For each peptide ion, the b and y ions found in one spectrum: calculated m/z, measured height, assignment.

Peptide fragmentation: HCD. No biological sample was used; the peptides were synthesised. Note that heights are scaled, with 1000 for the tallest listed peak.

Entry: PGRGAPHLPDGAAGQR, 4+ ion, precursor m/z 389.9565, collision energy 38
(337.180) 1000 (b7++)
(360.199) 825 (y3)
(431.236) 719 (y4)
(673.353) 381 (b7)
(175.119) 369 (y1)
(786.437) 223 (b8)
(393.722) 219 (b8++)
(439.241) 172 (b5)
(268.651) 164 (b6++)
(528.273) 125 (b11++)
(303.178) 116 (y2)
(536.294) 106 (b6)
(559.295) 81 (y6)
(341.177) 55 (y10+++)
(216.122) 52 (y4++)
(220.124) 45 (b5++)
(499.762) 37 (b10++)
(771.374) 26 (y8)
(155.081) 25 (b2)
(502.273) 25 (y5)
(333.510) 21 (b10+++)

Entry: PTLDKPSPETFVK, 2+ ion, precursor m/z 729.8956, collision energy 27
(904.477) 1000 (y8)
(427.219) 533 (b4)
(555.314) 478 (b5)
(199.108) 198 (b2)
(1032.572) 194 (y9)
(681.369) 187 (y12++)
(147.113) 175 (y1)
(1147.599) 159 (y10)
(630.845) 150 (y11++)
(607.309) 146 (b11++)
(720.393) 130 (y6)
(246.181) 111 (y2)
(494.297) 99 (y4)
(312.192) 81 (b3)
(1312.678) 80 (b12)
(1213.610) 69 (b11)
(533.774) 65 (b10++)
(656.843) 63 (b12++)
(965.494) 61 (b9)
(1260.683) 55 (y11)
(807.425) 52 (y7)
(739.398) 51 (b7)
(516.790) 49 (y9++)
(574.303) 46 (y10++)
(393.250) 44 (y3)
(1066.542) 27 (b10)

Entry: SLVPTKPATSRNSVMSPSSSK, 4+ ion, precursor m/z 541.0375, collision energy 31
(768.378) 1000 (y15++)
(621.319) 763 (y18+++)
(201.123) 601 (b2)
(654.342) 286 (y19+++)
(832.425) 143 (y16++)
(555.286) 139 (y16+++)
(505.262) 136 (y5)
(882.949) 129 (y17++)
(592.294) 107 (y6)
(147.113) 105 (y1)
(300.192) 83 (b3)
(723.334) 69 (y7)
(719.851) 68 (y14++)
(684.333) 61 (y13++)
(512.588) 38 (y15+++)
(234.145) 37 (y2)
(931.475) 31 (y18++)
(253.134) 28 (y5++)
(321.177) 27 (y3)
(670.370) 26 (b13++)
(408.209) 23 (y4)
(480.237) 21 (y14+++)
(822.403) 20 (y8)
(296.650) 15 (y6++)
(633.809) 11 (y12++)
(588.969) 10 (y17+++)

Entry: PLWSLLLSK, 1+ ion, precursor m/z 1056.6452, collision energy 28
(710.424) 1000 (b6)
(597.340) 423 (b5)
(823.508) 323 (b7)
(484.255) 195 (b4)
(460.313) 186 (y4)
(846.508) 144 (y7)
(660.429) 142 (y6)
(397.223) 133 (b3)
(910.540) 123 (b8)

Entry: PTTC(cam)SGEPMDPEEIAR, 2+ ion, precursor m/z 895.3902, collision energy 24
(1057.498) 1000 (y9)
(714.378) 551 (y6)
(733.282) 478 (b7)
(1076.402) 185 (b10)
(1243.562) 161 (y11)
(1330.594) 142 (y12)
(796.340) 123 (y14++)
(829.405) 117 (y7)
(547.218) 87 (b5)
(246.156) 76 (y2)
(1186.541) 75 (y10)
(199.108) 61 (b2)
(1490.625) 53 (y13)
(460.186) 53 (b4)
(175.119) 52 (y1)
(961.375) 49 (b9)

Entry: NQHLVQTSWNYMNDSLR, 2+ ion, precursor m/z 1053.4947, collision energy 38
(380.168) 1000 (b3)
(375.235) 555 (y3)
(493.252) 374 (b4)
(175.119) 284 (y1)
(1514.669) 241 (y12)
(1386.611) 208 (y11)
(1613.738) 203 (y13)
(1285.563) 200 (y10)
(592.320) 190 (b5)
(1012.452) 138 (y8)
(735.345) 83 (y6)
(243.109) 55 (b2)

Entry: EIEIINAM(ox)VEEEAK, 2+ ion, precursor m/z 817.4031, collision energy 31
(372.177) 1000 (b3)
(1036.462) 943 (y9)
(1149.546) 708 (y10)
(243.134) 580 (b2)
(485.261) 365 (b4)
(922.419) 326 (y8)
(851.382) 232 (y7)
(1262.630) 229 (y11)
(605.278) 205 (y5)
(704.346) 180 (y6)
(1391.672) 143 (y12)
(476.235) 139 (y4)
(218.150) 117 (y2)
(147.113) 96 (y1)
(598.345) 61 (b5)
(575.276) 59 (y10++)
(347.193) 49 (y3)
(518.734) 33 (y9++)
(783.425) 32 (b7)
(631.818) 13 (y11++)
(712.388) 12 (b6)

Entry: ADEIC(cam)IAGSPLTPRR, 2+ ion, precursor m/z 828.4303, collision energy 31
(735.398) 1000 (y13++)
(670.877) 243 (y12++)
(175.119) 192 (y1)
(316.114) 176 (b3)
(954.548) 89 (y9)
(883.511) 77 (y8)
(187.071) 43 (b2)
(589.229) 42 (b5)
(429.198) 41 (b4)
(739.457) 37 (y6)
(702.313) 35 (b6)
(428.273) 34 (y3)
(1227.663) 32 (y11)
(477.778) 31 (y9++)
(614.335) 26 (y11++)

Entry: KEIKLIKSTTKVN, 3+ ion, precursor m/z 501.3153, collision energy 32
(649.352) 1000 (y6)
(133.061) 936 (y1)
(687.422) 550 (y12++)
(622.900) 511 (y11++)
(612.408) 479 (b5)
(389.227) 456 (y7++)
(635.908) 448 (b11++)
(725.492) 430 (b6)
(427.297) 429 (b7++)
(777.446) 374 (y7)
(371.229) 336 (b3)
(562.320) 304 (y5)
(232.129) 302 (y2)
(566.358) 275 (y10++)
(685.443) 250 (b12++)
(461.272) 217 (y4)
(571.861) 217 (b10++)
(360.224) 186 (y3)
(499.324) 168 (b4)
(470.813) 131 (b8++)
(258.145) 111 (b2)
(890.531) 103 (y8)
(363.250) 92 (b6++)
(502.311) 82 (y9++)
(1003.615) 82 (y9)
(445.769) 71 (y8++)
(306.708) 60 (b5++)
(853.587) 56 (b7)
(1142.714) 43 (b10)
(521.337) 33 (b9++)
(1131.710) 14 (y10)
(325.179) 12 (y6++)

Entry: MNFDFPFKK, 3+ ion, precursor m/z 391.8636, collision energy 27
(519.329) 1000 (y4)
(781.424) 567 (y6)
(666.397) 445 (y5)
(464.750) 338 (y7++)
(333.702) 284 (y5++)
(246.091) 273 (b2)
(260.168) 269 (y4++)
(422.276) 252 (y3)
(147.113) 228 (y1)
(275.208) 225 (y2)
(521.771) 209 (y8++)
(508.186) 125 (b4)
(928.493) 92 (y7)
(393.159) 47 (b3)